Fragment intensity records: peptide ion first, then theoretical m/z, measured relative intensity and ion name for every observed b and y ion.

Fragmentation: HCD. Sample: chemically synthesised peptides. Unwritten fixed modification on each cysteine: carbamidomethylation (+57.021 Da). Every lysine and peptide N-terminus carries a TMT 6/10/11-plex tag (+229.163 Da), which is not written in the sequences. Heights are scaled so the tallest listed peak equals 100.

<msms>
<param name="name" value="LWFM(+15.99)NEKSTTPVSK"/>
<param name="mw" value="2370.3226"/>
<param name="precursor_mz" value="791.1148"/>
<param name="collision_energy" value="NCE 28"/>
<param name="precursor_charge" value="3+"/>
<mass_to_charge>330.218 343.254 376.276 380.742 463.308 529.334 562.376 653.411 659.429 676.402 712.394 717.932 755.910 760.477 774.953 806.434 823.437 848.471 856.958 861.524 922.005 948.556 955.018 998.534 1015.045</mass_to_charge>
<abundance>4 61 14 2 25 24 5 39 100 11 20 7 11 27 25 24 4 8 48 12 14 17 2 2 20</abundance>
<ion>"y4^2" "b1" "y1" "y5^2" "y2" "b2" "y3" "y8^2" "y4" "b3" "b7^2" "y9^2" "b8^2" "y5" "y10^2" "b9^2" "b4" "y11^2" "b10^2" "y6" "y12^2" "y7" "b12^2" "b13^2" "y13^2"</ion>
</msms>

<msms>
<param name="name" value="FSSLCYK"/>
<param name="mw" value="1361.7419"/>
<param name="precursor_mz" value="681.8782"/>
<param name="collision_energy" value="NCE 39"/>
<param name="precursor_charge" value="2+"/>
<mass_to_charge>376.276 377.239 464.271 539.339 551.303 664.387 699.370 812.454 824.417 899.486 986.518</mass_to_charge>
<abundance>100 95 53 56 68 43 56 17 35 18 34</abundance>
<ion>"y1" "b1" "b2" "y2" "b3" "b4" "y3" "y4" "b5" "y5" "y6"</ion>
</msms>

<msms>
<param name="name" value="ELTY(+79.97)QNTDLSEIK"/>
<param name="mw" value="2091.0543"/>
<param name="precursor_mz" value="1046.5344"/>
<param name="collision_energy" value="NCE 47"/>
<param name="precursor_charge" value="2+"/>
<mass_to_charge>359.213 376.276 472.297 489.360 573.345 618.402 705.434 816.374 818.518 933.545 944.433 1058.476 1274.550</mass_to_charge>
<abundance>100 39 40 18 29 6 7 6 7 1 3 2 2</abundance>
<ion>"b1" "y1" "b2" "y2" "b3" "y3" "y4" "b4" "y5" "y6" "b5" "b6" "b8"</ion>
</msms>

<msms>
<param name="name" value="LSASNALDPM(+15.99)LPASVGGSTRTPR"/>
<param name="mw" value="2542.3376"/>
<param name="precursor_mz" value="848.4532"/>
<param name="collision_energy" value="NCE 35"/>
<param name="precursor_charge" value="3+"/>
<mass_to_charge>175.119 272.172 343.254 373.219 387.714 416.225 430.286 465.759 501.323 588.355 593.320 630.368 649.862 702.398 771.906 773.435 774.422 831.443 886.520 930.512 1001.547 1017.544 1098.599 1185.633 1245.635</mass_to_charge>
<abundance>5 5 19 4 3 3 10 3 10 8 18 1 3 15 33 37 12 7 15 3 100 3 3 11 3</abundance>
<ion>"y1" "y2" "b1" "y3" "y7^2" "y8^2" "b2" "y9^2" "b3" "b4" "y12^2" "y5" "y13^2" "b5" "y15^2" "b6" "y7" "y8" "b7" "y9" "b8" "y10" "b9" "y12" "b10"</ion>
</msms>

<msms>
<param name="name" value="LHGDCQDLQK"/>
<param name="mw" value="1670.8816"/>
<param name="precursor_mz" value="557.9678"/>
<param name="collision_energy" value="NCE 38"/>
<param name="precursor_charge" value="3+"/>
<mass_to_charge>240.660 252.671 269.171 309.213 326.684 343.254 376.276 406.700 470.729 480.313 504.334 528.242 537.335 584.785 617.418 652.362 732.445 812.392 860.504 940.451 1055.478</mass_to_charge>
<abundance>12 3 8 1 59 24 87 30 22 34 89 100 11 2 40 49 31 9 4 2 9</abundance>
<ion>"b2^2" "y2^2" "b3^2" "y3^2" "b4^2" "b1" "y1" "b5^2" "b6^2" "b2" "y2" "b7^2" "b3" "b8^2" "y3" "b4" "y4" "b5" "y5" "b6" "b7"</ion>
</msms>

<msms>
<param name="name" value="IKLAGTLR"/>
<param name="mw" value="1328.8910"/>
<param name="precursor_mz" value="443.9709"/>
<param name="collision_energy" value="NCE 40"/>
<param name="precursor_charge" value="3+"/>
<mass_to_charge>175.119 288.203 343.254 350.760 389.251 407.302 442.820 446.272 471.331 494.329 517.309 521.855 630.393 941.655 987.651</mass_to_charge>
<abundance>100 7 34 21 3 21 25 14 50 16 18 20 15 2 2</abundance>
<ion>"y1" "y2" "b1" "b2^2" "y3" "b3^2" "b4^2" "y4" "b5^2" "y7^2" "y5" "b6^2" "y6" "b5" "y7"</ion>
</msms>

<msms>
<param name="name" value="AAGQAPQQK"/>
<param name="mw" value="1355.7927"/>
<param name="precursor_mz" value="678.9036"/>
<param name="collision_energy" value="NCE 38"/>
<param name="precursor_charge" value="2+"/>
<mass_to_charge>301.207 372.244 376.276 429.266 504.334 557.324 628.362 729.446 800.483 853.473 928.541 985.563 1056.600</mass_to_charge>
<abundance>34 29 37 19 22 67 74 100 28 11 9 17 18</abundance>
<ion>"b1" "b2" "y1" "b3" "y2" "b4" "b5" "y4" "y5" "b7" "y6" "y7" "y8"</ion>
</msms>

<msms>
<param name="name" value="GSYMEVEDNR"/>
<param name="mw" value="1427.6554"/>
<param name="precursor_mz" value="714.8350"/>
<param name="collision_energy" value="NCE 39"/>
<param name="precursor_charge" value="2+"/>
<mass_to_charge>175.119 287.192 289.162 374.224 404.189 533.231 537.287 632.300 668.328 761.342 797.370 892.383 896.439 1025.481 1055.446 1140.508 1142.478 1254.551</mass_to_charge>
<abundance>18 6 100 11 9 2 18 8 17 3 38 3 11 7 2 19 3 5</abundance>
<ion>"y1" "b1" "y2" "b2" "y3" "y4" "b3" "y5" "b4" "y6" "b5" "y7" "b6" "b7" "y8" "b8" "y9" "b9"</ion>
</msms>

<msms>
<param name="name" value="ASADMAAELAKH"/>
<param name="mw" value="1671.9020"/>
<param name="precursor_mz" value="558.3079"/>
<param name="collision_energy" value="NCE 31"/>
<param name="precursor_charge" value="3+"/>
<mass_to_charge>156.077 257.171 292.690 301.207 349.232 413.753 449.271 484.790 513.335 584.372 697.456 705.344 759.424 776.381 826.498 847.418 897.536 968.573 976.461 1089.545</mass_to_charge>
<abundance>100 19 34 5 52 19 17 6 59 72 31 23 44 22 23 9 8 3 19 3</abundance>
<ion>"y1" "y2^2" "y3^2" "b1" "y4^2" "y5^2" "y6^2" "y7^2" "y2" "y3" "y4" "b5" "b11^2" "b6" "y5" "b7" "y6" "y7" "b8" "b9"</ion>
</msms>

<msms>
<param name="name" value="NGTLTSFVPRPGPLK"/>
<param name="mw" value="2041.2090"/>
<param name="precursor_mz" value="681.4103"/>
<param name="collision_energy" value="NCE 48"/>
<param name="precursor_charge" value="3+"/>
<mass_to_charge>293.710 344.213 370.747 376.276 401.235 489.360 497.324 502.282 546.858 586.413 615.366 643.434 651.872 663.908 700.398 716.414 740.487 803.446 821.498 850.009 950.514 993.641 1049.583 1092.709 1239.777 1326.810 1427.857</mass_to_charge>
<abundance>11 50 8 86 32 16 7 85 2 39 48 43 2 3 2 33 100 53 5 3 20 13 8 3 3 7 5</abundance>
<ion>"y3^2" "b1" "y5^2" "y1" "b2" "y2" "y7^2" "b3" "y8^2" "y3" "b4" "y4" "b10^2" "y10^2" "b11^2" "b5" "y5" "b6" "y13^2" "y14^2" "b7" "y7" "b8" "y8" "y9" "y10" "y11"</ion>
</msms>

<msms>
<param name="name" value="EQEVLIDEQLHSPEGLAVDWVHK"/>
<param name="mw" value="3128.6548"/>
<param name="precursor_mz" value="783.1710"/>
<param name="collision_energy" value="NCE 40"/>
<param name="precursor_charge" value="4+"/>
<mass_to_charge>257.171 306.705 359.213 376.276 399.745 457.258 487.271 506.793 513.335 612.403 616.314 627.364 715.382 740.411 783.927 798.482 825.930 828.466 852.457 874.457 913.509 938.978 941.551 967.489 1012.578 1024.031 1056.578 1059.549 1083.615 1185.620 1253.720 1313.679 1382.763 1426.763 1479.816 1563.822 1650.854</mass_to_charge>
<abundance>47 4 10 88 3 3 9 2 100 27 41 4 62 6 4 16 15 63 2 3 18 3 24 11 7 5 33 5 5 16 3 18 2 12 2 2 2</abundance>
<ion>"y2^2" "y3^2" "b1" "y1" "y4^2" "y5^2" "b2" "y6^2" "y2" "y3" "b3" "y9^2" "b4" "y11^2" "y12^2" "y4" "b12^2" "b5" "y13^2" "b13^2" "y5" "b14^2" "b6" "b15^2" "y6" "b16^2" "b7" "b17^2" "y7" "b8" "y9" "b9" "y10" "b10" "y11" "b11" "b12"</ion>
</msms>